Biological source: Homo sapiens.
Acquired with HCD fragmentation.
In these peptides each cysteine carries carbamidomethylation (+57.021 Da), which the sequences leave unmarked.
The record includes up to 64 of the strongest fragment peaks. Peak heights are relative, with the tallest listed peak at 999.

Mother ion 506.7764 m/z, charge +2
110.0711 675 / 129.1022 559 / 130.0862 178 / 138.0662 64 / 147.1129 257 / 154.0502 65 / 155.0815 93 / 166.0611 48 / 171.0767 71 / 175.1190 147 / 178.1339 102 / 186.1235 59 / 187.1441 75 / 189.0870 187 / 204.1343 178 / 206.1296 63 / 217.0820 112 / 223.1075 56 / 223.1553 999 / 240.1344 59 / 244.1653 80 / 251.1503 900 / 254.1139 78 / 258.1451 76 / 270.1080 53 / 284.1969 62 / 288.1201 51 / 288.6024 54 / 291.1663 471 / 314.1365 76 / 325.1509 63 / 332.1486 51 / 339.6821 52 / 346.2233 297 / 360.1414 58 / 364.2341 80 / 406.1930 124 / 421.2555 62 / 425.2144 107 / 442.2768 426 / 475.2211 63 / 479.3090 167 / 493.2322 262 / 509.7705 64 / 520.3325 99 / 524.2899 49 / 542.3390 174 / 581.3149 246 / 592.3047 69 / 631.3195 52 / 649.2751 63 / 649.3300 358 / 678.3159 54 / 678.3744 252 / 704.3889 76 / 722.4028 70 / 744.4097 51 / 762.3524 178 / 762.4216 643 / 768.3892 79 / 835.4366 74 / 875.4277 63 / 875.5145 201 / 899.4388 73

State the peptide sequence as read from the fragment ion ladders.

The 2+ precursor ion, m/z 506.7764, has neutral mass 1011.538 Da.

Starting from water plus a proton (19.018), the y series reads from the C-terminus:
y1 147.1129: +128.0951 = K
y2 204.1343: +57.0214 = G
y3 291.1663: +87.0320 = S
y4 406.1930: +115.0267 = D
Going from the last y ion to the whole peptide (MH+): 606.35 = a gap, not read here

b ladder from the N-terminus, baseline proton = 1.007:
b2 251.1503: +250.1430 = perhaps H + L/I (order unknown)
b3 364.2341: +113.0838 = L/I
b4 421.2555: +57.0214 = G

The complement of y 406.1930 lies 186.10 from b 421.2555: perhaps S + V (order unknown)

Together the steps give <gap 250.1430>LG<gap 186.10>DSGK, with each open stretch written as its mass. Leu and Ile weigh the same, so both are written L.

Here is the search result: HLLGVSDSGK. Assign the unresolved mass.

HL weighs 250.143, for the gap of 250.1430.
VS weighs 186.100, for the gap of 186.10.
Whole peptide: calculated 1011.535 Da, measured 1011.538.

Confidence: 99%
Fragment ions: 223.1553 = a2; 251.1503 = b2; 110.0711 = imm H; 129.1022 = y1-H2O; 291.1663 = y3; 346.2233 = b3-H2O; 147.1129 = y1; 130.0862 = y1-NH3; 204.1343 = y2; 406.1930 = y4; 364.2341 = b3; 421.2555 = b4; 284.1969 = int(LLG); 186.1235 = y2-H2O